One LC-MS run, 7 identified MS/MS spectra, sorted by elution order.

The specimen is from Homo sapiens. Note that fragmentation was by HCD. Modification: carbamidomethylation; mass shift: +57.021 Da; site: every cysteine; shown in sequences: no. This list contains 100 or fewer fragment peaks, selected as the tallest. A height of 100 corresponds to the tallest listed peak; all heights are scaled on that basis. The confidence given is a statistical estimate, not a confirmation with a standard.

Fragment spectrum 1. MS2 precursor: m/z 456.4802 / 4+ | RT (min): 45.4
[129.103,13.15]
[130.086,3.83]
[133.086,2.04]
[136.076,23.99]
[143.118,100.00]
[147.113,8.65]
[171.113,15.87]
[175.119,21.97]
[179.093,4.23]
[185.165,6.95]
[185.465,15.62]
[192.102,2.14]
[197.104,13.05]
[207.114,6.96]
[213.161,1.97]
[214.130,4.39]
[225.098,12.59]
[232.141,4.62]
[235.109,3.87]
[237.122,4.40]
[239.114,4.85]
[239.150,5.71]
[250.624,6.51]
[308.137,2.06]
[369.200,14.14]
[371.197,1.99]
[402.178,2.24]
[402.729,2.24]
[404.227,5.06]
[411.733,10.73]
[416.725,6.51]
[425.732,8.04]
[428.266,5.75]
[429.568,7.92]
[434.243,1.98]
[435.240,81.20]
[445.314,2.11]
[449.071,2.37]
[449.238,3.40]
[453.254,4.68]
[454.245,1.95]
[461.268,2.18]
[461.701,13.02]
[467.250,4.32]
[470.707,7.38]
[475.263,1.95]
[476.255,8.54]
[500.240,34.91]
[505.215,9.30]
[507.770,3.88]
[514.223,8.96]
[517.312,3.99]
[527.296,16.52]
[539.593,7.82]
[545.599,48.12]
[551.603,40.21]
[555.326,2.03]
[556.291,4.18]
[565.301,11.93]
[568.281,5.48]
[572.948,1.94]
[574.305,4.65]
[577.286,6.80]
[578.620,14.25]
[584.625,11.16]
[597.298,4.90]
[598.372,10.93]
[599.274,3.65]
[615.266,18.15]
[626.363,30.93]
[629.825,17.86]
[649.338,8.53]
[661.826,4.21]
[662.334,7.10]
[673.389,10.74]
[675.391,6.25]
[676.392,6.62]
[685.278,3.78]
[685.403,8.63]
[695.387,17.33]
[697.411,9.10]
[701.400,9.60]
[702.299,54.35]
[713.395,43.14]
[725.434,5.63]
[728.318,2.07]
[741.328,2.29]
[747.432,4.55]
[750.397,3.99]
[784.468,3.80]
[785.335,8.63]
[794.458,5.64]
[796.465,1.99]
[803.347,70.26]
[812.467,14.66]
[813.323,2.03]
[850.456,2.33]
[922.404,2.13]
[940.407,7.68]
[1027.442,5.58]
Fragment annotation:
y2+: 232.141
y3+: 369.200
y4+: 500.240
y4++: 250.624
y5+: 615.266
y5++: 308.137
y6+: 702.299
y7+: 803.347
y7++: 402.178
y8+: 940.407
y8++: 470.707
y9+: 1027.442
y9++: 514.223
y11++: 599.274
y15+++: 551.603
y16+++: 584.625
b2+: 171.113
b6+: 626.363
b8+: 796.465
b13++: 662.334
y2-H2O+: 214.130
y6-NH3+: 685.278
y7-H2O+: 785.335
y8-H2O+: 922.404
y8-H2O++: 461.701
y9-H2O++: 505.215
a2+: 143.118
internal SH-CO: 197.104
internal SH: 225.098
internal HT: 239.114
Matches:
* AVGRLEAVSHTSDMHRG	very strong, 99%

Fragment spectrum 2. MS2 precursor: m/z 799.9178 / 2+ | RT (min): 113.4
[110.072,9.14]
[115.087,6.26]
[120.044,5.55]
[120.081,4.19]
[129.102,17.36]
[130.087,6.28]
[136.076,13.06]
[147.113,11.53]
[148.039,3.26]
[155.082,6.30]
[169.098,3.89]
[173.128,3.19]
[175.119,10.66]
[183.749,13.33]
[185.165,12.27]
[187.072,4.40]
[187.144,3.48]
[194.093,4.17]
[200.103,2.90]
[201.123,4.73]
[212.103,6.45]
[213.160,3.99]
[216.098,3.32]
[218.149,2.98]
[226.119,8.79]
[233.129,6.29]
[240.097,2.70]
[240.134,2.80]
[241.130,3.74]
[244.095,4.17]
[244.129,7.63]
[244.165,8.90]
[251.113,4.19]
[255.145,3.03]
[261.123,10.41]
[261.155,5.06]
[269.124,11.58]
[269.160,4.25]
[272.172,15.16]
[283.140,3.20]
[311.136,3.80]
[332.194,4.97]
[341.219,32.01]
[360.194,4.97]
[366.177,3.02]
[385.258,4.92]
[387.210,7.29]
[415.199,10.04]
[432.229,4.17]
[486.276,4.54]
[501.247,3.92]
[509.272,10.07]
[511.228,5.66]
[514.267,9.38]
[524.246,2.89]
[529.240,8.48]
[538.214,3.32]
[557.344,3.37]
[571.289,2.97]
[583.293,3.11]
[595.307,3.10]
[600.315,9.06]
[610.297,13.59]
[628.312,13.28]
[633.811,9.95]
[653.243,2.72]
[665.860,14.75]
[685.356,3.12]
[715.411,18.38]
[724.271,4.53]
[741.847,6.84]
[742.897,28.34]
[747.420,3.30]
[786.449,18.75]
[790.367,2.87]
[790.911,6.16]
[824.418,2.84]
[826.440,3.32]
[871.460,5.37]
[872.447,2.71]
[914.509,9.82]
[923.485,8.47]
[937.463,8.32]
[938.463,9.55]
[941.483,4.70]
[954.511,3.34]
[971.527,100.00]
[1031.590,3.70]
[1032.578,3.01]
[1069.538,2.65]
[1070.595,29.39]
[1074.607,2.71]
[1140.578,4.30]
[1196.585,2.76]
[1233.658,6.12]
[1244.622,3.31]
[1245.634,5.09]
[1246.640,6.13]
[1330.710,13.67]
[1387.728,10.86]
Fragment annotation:
y1+: 175.119
y2+: 272.172
y3+: 385.258
y5+: 557.344
y7+: 715.411
y8+: 786.449
y9+: 914.509
y10+: 971.527
y11+: 1070.595
y12+: 1233.658
y13+: 1330.710
y13++: 665.860
y14+: 1387.728
y15++: 742.897
b3+: 212.103
b4+: 269.124
b5+: 366.177
b6+: 529.240
b7+: 628.312
y2-NH3+: 255.145
y10-NH3+: 954.511
b3-H2O+: 194.093
b4-H2O+: 251.113
b6-H2O+: 511.228
b7-H2O+: 610.297
a4+: 241.130
a6+: 501.247
a7+: 600.315
prec-H2O++: 790.911
internal GP: 155.082
internal QA: 200.103
internal PY-CO: 233.129
internal PY: 261.123
internal PYV: 360.194
internal PGPY: 415.199
internal PGPYV: 514.267
internal PGPYVG: 571.289
imm(Y): 136.076
Matches:
* GGPGPYVGQAGTATLPR	very strong, 99%

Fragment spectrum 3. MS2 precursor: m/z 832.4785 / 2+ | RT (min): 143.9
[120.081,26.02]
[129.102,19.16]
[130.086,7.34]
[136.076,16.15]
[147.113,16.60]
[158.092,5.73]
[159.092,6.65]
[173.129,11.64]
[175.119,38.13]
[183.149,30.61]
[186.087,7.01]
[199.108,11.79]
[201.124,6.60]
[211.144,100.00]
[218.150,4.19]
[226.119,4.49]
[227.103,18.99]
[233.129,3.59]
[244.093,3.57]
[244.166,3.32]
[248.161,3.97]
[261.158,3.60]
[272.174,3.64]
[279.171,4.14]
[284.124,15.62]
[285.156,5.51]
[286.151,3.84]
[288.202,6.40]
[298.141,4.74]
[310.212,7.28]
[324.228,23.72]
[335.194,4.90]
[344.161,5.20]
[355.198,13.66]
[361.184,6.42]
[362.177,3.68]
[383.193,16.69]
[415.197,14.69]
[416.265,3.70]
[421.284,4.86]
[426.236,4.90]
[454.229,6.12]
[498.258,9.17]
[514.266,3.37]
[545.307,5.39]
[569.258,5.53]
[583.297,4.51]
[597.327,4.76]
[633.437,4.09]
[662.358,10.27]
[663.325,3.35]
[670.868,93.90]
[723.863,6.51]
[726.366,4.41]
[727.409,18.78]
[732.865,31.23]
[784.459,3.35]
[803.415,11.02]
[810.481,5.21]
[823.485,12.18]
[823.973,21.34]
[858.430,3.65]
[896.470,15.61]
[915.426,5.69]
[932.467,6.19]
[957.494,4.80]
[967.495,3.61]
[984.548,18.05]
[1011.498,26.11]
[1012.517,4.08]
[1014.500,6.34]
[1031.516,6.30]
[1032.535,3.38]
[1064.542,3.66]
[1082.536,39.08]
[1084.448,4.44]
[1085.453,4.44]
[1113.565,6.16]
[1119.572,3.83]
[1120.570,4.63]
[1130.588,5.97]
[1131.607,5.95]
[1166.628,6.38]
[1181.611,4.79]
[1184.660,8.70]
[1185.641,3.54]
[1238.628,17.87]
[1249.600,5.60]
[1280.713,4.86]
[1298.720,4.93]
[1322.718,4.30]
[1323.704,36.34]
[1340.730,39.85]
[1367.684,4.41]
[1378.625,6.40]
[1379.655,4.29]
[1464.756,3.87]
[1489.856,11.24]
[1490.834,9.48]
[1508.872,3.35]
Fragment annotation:
y1+: 175.119
y3+: 361.184
y7+: 803.415
y8+: 932.467
y9+: 1031.516
y10+: 1130.588
y12+: 1340.730
y12++: 670.868
y13++: 727.409
b2+: 211.144
b3+: 324.228
b4+: 421.284
b6+: 633.437
b14+: 1489.856
y1-NH3+: 158.092
y2-H2O+: 286.151
y3-NH3+: 344.161
y8-NH3+: 915.426
y9-NH3+: 1014.500
y10-NH3+: 1113.565
y12-H2O+: 1322.718
y12-NH3+: 1323.704
y12-NH3++: 662.358
a2+: 183.149
prec-H2O++: 823.485
prec-NH3++: 823.973
internal PIV: 310.212
Matches:
* PLIPIVVEQTGRGER	very strong, 99%

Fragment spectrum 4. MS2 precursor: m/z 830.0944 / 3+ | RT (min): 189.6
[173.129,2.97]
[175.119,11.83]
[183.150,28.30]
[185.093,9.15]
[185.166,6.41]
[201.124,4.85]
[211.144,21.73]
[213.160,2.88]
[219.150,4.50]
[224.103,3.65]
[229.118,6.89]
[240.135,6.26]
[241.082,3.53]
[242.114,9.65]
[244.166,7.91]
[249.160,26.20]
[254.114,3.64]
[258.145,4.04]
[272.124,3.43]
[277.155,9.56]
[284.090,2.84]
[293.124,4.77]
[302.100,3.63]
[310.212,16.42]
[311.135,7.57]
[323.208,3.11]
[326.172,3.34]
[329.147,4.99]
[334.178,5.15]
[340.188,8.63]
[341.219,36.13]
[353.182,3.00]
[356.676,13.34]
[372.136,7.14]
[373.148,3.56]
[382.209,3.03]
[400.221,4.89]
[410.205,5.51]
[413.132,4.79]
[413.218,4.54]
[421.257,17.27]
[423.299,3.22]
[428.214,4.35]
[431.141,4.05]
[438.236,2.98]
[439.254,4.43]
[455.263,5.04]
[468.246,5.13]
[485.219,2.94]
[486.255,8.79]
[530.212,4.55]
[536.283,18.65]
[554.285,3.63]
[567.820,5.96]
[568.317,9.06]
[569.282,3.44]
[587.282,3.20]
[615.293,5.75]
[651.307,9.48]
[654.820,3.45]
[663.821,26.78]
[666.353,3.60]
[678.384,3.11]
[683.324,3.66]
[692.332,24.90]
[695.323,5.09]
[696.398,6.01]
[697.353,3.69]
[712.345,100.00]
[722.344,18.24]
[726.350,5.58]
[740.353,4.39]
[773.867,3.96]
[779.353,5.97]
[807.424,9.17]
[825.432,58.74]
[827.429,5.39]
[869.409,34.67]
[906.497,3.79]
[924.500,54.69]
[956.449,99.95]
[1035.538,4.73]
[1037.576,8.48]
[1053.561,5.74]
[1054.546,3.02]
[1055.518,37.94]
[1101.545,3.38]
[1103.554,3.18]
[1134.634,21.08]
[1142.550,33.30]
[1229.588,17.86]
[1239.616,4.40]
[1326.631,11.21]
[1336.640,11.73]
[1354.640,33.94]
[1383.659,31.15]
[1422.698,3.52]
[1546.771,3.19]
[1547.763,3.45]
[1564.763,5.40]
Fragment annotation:
y1+: 175.119
y3+: 421.257
y4+: 536.283
y5+: 651.307
y6+: 722.344
y7+: 869.409
y8+: 956.449
y9+: 1055.518
y10+: 1142.550
y11+: 1229.588
y11++: 615.293
y12+: 1326.631
y12++: 663.821
y13+: 1383.659
y13++: 692.332
y14++: 773.867
y12-H2O++: 654.820
y13-H2O++: 683.324
internal GPS-H2O: 224.103
internal GPS: 242.114
internal PSS-H2O: 254.114
internal PSS: 272.124
internal ADD: 302.100
internal GPSS: 329.147
internal LYG: 334.178
Matches:
* TWKLGSRLYGPSSVSFADDFVR	very strong, 99%
Apparently also in the isolation window: EKIDPLEVEEGDPIVLPCNPPK/3 at m/z 830.09, with y2+ 244.166, b2+ 258.145, y3+ 341.219, y4+ 455.263, b4+ 486.255, b6+ 696.398, y6+ 712.345, b7+ 825.432, b8+ 924.500, y9+ 1037.576, y10+ 1134.634, b11+ 1239.616, b12+ 1354.640, y14+ 1564.763

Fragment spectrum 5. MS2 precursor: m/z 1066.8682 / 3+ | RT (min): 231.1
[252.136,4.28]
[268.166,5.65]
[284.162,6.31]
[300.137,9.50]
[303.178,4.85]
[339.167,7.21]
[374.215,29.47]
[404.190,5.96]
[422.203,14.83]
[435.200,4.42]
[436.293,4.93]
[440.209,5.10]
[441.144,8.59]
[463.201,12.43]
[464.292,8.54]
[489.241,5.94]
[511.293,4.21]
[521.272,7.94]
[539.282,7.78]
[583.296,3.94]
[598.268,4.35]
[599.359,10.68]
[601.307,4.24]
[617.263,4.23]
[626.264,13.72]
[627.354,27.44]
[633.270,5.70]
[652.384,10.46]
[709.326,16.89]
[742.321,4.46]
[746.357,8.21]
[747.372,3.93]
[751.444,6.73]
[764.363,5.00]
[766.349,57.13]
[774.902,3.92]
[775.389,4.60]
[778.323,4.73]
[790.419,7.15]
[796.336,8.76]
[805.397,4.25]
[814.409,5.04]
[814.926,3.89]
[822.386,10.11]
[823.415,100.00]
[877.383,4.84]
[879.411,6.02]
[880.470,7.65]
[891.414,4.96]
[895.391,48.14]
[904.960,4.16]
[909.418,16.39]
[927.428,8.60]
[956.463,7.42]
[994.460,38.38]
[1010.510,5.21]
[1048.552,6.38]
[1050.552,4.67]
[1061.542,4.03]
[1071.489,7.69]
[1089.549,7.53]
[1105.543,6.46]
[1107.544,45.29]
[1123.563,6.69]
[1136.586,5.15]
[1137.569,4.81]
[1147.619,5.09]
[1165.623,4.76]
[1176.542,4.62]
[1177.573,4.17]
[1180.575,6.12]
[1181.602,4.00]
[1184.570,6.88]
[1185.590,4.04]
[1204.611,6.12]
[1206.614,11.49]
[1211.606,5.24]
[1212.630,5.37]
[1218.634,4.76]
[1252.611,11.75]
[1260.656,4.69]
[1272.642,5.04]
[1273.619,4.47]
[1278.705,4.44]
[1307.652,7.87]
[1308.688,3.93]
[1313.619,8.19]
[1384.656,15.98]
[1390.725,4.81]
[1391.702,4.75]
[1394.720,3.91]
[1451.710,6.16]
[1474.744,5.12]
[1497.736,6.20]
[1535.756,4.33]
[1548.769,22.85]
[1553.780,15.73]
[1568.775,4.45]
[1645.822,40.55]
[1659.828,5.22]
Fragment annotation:
y3+: 303.178
y4+: 374.215
y5+: 489.241
y7+: 709.326
y8+: 766.349
y9+: 895.391
y10+: 994.460
y11+: 1107.544
y12+: 1206.614
y13+: 1307.652
y15+: 1451.710
y16+: 1548.769
y17+: 1645.822
y17++: 823.415
y23++: 1136.586
b6+: 601.307
b7+: 764.363
b8+: 927.428
b10+: 1123.563
b11+: 1180.575
b13+: 1390.725
b14+: 1553.780
y9-H2O+: 877.383
y11-H2O+: 1089.549
y17-H2O++: 814.409
y27-H2O++: 1391.702
b3-H2O+: 284.162
b6-H2O+: 583.296
b7-H2O+: 746.357
b8-H2O+: 909.418
b10-H2O+: 1105.543
b14-H2O+: 1535.756
internal PPG: 252.136
internal GPI: 268.166
internal PMA: 300.137
internal PPGS: 339.167
internal PMAY: 463.201
internal PPGSTV: 539.282
internal PMAYY: 626.264
internal PVGPIY: 627.354
Matches:
* STIPMAYYPVGPIYPPGSTVLVEGGYDAGAR	very strong, 99%

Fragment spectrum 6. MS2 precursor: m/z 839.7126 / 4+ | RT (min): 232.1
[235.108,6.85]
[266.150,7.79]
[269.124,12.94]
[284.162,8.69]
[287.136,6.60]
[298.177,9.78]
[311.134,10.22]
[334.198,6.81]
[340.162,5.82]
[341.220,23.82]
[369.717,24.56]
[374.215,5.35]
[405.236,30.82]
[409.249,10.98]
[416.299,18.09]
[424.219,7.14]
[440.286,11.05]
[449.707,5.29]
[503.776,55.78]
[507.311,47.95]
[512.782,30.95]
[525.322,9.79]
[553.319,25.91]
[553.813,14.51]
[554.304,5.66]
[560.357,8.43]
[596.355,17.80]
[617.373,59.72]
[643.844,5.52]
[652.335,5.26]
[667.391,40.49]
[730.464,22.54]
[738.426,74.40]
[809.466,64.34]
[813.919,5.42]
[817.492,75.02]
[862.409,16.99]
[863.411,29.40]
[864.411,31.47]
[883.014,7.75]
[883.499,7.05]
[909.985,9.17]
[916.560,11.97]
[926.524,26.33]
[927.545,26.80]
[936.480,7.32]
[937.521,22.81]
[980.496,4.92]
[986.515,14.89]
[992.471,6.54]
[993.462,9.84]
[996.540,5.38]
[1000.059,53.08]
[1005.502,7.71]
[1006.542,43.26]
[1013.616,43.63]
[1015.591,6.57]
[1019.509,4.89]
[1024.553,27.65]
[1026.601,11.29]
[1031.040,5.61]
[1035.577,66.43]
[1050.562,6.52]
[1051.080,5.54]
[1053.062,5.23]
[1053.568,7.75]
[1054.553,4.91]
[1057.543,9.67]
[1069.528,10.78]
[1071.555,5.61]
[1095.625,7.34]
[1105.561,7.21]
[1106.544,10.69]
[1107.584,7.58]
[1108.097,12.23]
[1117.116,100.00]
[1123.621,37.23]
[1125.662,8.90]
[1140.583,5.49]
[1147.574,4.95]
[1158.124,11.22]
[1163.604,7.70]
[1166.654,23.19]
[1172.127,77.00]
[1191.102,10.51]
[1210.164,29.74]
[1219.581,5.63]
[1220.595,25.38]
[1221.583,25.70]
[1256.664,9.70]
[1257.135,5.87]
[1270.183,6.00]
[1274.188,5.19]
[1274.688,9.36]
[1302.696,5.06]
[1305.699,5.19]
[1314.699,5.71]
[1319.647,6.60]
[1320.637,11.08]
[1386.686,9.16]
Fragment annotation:
y5+: 560.357
y6+: 617.373
y7+: 730.464
y8+: 817.492
y8++: 409.249
y9+: 916.560
y10+: 1013.616
y10++: 507.311
y18++: 883.014
y19++: 926.524
y20++: 1000.059
y21++: 1035.577
y22++: 1117.116
y23++: 1166.654
y24++: 1210.164
y25++: 1274.188
b5+: 525.322
b6+: 596.355
b7+: 667.391
b7++: 334.198
b8+: 738.426
b8++: 369.717
b9+: 809.466
b9++: 405.236
b10+: 937.521
b11+: 1024.553
b11++: 512.782
b12+: 1123.621
b13++: 643.844
b18++: 909.985
b21++: 1050.562
b23++: 1107.584
b24++: 1172.127
b26++: 1270.183
y22-H2O++: 1108.097
y23-NH3++: 1158.124
b11-H2O+: 1006.542
b11-H2O++: 503.776
b12-H2O++: 553.319
b24-NH3++: 1163.604
a12+: 1095.625
internal YA: 235.108
internal PVS-H2O: 266.150
internal AQS-H2O: 269.124
internal PVS: 284.162
internal AQS: 287.136
y25++ isotope: 1274.688
Matches:
* (ac)-RLAAAAAAAQSVYAFSARPLAGGEPVSLGSLRGK	very strong, 99%

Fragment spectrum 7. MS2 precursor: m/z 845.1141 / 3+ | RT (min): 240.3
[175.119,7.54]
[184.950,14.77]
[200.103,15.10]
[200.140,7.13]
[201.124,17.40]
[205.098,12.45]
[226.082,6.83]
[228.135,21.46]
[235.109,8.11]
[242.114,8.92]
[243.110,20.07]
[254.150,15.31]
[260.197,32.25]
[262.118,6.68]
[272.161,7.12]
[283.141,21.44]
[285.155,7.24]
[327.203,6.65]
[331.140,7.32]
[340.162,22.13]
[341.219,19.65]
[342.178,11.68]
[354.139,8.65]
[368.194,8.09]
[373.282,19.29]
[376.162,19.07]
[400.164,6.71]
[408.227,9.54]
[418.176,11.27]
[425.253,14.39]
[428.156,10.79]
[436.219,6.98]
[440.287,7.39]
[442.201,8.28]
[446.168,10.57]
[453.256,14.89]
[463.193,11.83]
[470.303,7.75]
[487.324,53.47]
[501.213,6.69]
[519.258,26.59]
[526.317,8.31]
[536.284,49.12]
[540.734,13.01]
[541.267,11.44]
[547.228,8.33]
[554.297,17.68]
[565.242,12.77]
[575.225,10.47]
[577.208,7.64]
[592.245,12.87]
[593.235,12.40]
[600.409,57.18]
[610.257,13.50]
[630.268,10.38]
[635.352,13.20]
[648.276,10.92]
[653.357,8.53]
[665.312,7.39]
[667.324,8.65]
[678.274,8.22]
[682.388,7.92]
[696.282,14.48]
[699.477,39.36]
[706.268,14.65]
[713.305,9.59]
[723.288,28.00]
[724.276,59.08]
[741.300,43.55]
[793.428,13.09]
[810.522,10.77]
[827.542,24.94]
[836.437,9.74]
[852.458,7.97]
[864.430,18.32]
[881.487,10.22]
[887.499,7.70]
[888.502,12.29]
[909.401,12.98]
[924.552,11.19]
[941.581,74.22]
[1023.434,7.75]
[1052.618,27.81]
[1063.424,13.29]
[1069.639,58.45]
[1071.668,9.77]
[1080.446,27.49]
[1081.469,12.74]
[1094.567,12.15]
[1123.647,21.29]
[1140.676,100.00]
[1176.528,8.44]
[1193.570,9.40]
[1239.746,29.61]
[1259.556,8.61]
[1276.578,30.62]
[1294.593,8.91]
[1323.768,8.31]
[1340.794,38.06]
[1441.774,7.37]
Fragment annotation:
y2+: 260.197
y3+: 373.282
y4+: 487.324
y5+: 600.409
y6+: 699.477
y7+: 827.542
y8+: 941.581
y9+: 1069.639
y10+: 1140.676
y11+: 1239.746
y12+: 1340.794
b2+: 205.098
b3+: 262.118
b4+: 376.162
b5+: 463.193
b6+: 610.257
b7+: 741.300
b9+: 909.401
b10+: 1023.434
b11+: 1080.446
b13+: 1294.593
y4-NH3+: 470.303
y8-NH3+: 924.552
y9-NH3+: 1052.618
y10-NH3+: 1123.647
y12-NH3+: 1323.768
y17-NH3++: 888.502
b5-NH3+: 446.168
b6-H2O+: 592.245
b6-NH3+: 593.235
b7-H2O+: 723.288
b7-NH3+: 724.276
b11-NH3+: 1063.424
b12-NH3+: 1176.528
b13-H2O+: 1276.578
a7+: 713.305
internal AQ: 200.103
internal QV-CO: 200.140
internal TV: 201.124
internal QV: 228.135
internal SF: 235.109
internal QN: 243.110
internal GLT-H2O: 254.150
internal GLT: 272.161
internal PAN: 283.141
internal NGL: 285.155
internal VLN: 327.203
internal PANG: 340.162
internal QVL: 341.219
internal NQV: 342.178
internal VLNL: 440.287
internal PANGLT: 554.297
Matches:
* FGGNSFMPANGLTVAQNQVLNLIK	very strong, 99%